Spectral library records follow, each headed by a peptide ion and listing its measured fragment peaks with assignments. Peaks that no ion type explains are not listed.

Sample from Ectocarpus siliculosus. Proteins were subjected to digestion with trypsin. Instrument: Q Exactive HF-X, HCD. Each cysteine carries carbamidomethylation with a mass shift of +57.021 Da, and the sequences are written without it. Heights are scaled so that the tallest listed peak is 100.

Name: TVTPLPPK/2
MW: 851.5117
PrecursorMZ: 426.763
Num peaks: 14
70.066 16 imm. P
72.082 28 imm. V
74.061 8 a1
84.081 17 imm. K-NH3
86.097 100 imm. L/I
129.103 23 y1-H2O
130.087 11 y1-NH3
147.113 21 y1
173.129 48 a2
183.113 5 b2-H2O
201.123 26 b2
244.167 6 y2
341.219 26 y3
652.403 5 y6
Confidence in the match: probable, 95%

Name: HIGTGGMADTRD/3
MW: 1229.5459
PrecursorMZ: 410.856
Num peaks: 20
86.097 20 imm. L/I
104.053 76 imm. M
110.072 37 imm. H
141.066 5 internal GT-H2O
159.077 7 internal GT
187.072 6 internal AD
223.155 21 a2
251.150 20 b2
258.156 5 internal TR
273.118 7 y2-NH3
373.184 6 y3-H2O
391.194 100 y3
466.242 7 b5
495.267 18 a6
505.253 12 b6-H2O
506.219 51 y4
523.263 59 b6
577.256 49 y5
626.309 7 a7
654.302 18 b7
Confidence in the match: secure, 99%

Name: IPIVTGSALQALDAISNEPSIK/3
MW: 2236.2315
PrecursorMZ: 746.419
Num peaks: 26
157.133 17 internal AL-CO
173.128 25 internal VT-CO
183.149 12 a2
185.128 17 internal AL
185.165 33 internal IV-CO
201.123 42 internal VT
211.144 15 b2
213.160 28 internal IV
229.118 15 internal LD
242.149 21 internal LQ
300.155 35 internal ALD
444.281 79 y4
573.318 13 y5
593.816 18 y11++
687.364 30 y6
721.431 19 b8-H2O
739.438 84 b8
774.398 100 y7
852.524 34 b9
887.484 50 y8
958.520 32 y9
980.583 25 b10
1051.618 32 b11
1073.546 65 y10
1186.631 23 y11
1279.710 22 b13
Confidence in the match: secure, 99%